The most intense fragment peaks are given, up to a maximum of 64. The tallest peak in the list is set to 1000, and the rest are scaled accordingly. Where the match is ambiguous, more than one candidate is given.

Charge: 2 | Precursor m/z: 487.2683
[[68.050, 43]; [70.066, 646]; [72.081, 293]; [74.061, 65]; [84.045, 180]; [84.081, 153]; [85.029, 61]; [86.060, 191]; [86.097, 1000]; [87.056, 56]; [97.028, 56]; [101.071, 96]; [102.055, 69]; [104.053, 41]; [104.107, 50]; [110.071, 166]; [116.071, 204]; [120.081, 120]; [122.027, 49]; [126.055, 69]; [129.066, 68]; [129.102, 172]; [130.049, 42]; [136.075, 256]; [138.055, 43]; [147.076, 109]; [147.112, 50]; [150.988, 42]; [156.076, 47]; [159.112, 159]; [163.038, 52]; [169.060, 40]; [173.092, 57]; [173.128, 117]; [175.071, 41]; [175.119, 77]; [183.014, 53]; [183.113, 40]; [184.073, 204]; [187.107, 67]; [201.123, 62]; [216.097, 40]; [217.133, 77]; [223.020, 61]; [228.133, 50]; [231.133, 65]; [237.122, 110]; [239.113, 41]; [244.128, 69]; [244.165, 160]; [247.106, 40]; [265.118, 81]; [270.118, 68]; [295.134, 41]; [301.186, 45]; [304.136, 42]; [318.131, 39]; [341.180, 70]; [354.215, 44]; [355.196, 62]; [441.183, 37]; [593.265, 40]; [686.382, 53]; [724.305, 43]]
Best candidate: SSINTVQPK, tentative, 55%
Fragment annotation: Imm-P at 70.07, Imm-V at 72.08, Imm-T at 74.06, Imm-Q-NH3 at 84.05, Imm-K-NH3 at 84.08, Imm-L/I at 86.10, Imm-N at 87.06, Imm-Q at 101.07, y1-H2O at 129.10, a2 at 147.08, y1 at 147.11, b2 at 175.07, y2 at 244.17, y3-H2O at 354.22, y3-NH3 at 355.20, y6 at 686.38

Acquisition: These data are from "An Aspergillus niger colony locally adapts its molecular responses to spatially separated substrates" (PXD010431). The sample analysed here came from Aspergillus niger. Sample details: extract: tryptic peptides. The sample was digested using trypsin. Spectrometer: Q Exactive.